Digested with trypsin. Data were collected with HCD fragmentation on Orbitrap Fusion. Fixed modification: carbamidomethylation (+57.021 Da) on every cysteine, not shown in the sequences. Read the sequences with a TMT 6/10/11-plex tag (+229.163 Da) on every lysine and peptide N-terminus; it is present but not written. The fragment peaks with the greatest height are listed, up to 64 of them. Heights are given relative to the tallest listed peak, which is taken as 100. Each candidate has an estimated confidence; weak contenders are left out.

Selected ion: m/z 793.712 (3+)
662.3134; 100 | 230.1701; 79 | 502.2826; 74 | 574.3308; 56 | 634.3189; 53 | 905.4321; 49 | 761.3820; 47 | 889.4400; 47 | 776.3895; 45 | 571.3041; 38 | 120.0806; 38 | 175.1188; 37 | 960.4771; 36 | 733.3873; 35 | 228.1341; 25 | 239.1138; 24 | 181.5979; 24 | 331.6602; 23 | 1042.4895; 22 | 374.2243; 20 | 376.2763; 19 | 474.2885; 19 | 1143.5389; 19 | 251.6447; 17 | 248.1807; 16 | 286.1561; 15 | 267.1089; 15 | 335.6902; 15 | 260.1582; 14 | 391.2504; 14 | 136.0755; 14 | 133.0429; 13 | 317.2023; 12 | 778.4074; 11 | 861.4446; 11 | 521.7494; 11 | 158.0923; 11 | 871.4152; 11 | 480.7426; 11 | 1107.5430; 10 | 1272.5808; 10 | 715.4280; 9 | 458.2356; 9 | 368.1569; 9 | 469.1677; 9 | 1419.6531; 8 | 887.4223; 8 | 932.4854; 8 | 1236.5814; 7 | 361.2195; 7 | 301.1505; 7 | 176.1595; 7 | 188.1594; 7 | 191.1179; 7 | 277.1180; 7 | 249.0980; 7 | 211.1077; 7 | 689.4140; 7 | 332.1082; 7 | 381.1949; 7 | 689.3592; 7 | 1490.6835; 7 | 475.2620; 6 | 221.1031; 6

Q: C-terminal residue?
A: R, that is, arginine.

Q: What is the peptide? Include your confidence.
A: SGQCVQAFETHESDVNSVR 99%

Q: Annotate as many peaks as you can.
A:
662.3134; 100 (b4) | 230.1701; 79 (whole tag) | 502.2826; 74 (b3) | 574.3308; 56 (y5) | 634.3189; 53 (a4) | 905.4321; 49 (y8) | 761.3820; 47 (b5) | 889.4400; 47 (b6) | 776.3895; 45 (y7) | 571.3041; 38 (unassigned) | 120.0806; 38 (immonium F) | 175.1188; 37 (y1) | 960.4771; 36 (b7) | 733.3873; 35 (a5) | 228.1341; 25 (int. VQ) | 239.1138; 24 (int. TH) | 181.5979; 24 (unassigned) | 331.6602; 23 (unassigned) | 1042.4895; 22 (y9) | 374.2243; 20 (b2) | 376.2763; 19 (unassigned) | 474.2885; 19 (a3) | 1143.5389; 19 (y10) | 251.6447; 17 (unassigned) | 248.1807; 16 (unassigned) | 286.1561; 15 (unassigned) | 267.1089; 15 (int. HE) | 335.6902; 15 (unassigned) | 260.1582; 14 (unassigned) | 391.2504; 14 (unassigned) | 136.0755; 14 (unassigned) | 133.0429; 13 (immonium C(cam)) | 317.2023; 12 (b1) | 778.4074; 11 (unassigned) | 861.4446; 11 (a6) | 521.7494; 11 (y9++) | 158.0923; 11 (y1-NH3) | 871.4152; 11 (unassigned) | 480.7426; 11 (unassigned) | 1107.5430; 10 (b8) | 1272.5808; 10 (y11) | 715.4280; 9 (unassigned) | 458.2356; 9 (y4-NH3) | 368.1569; 9 (int. ETH) | 469.1677; 9 (int. HESD) | 1419.6531; 8 (y12) | 887.4223; 8 (y8-H2O) | 932.4854; 8 (a7) | 1236.5814; 7 (b9) | 361.2195; 7 (y3) | 301.1505; 7 (int. VNS) | 176.1595; 7 (unassigned) | 188.1594; 7 (unassigned) | 191.1179; 7 (unassigned) | 277.1180; 7 (int. FE) | 249.0980; 7 (int. HE-H2O) | 211.1077; 7 (unassigned) | 689.4140; 7 (unassigned) | 332.1082; 7 (int. ESD) | 381.1949; 7 (unassigned) | 689.3592; 7 (y6) | 1490.6835; 7 (y13) | 475.2620; 6 (y4) | 221.1031; 6 (int. TH-H2O)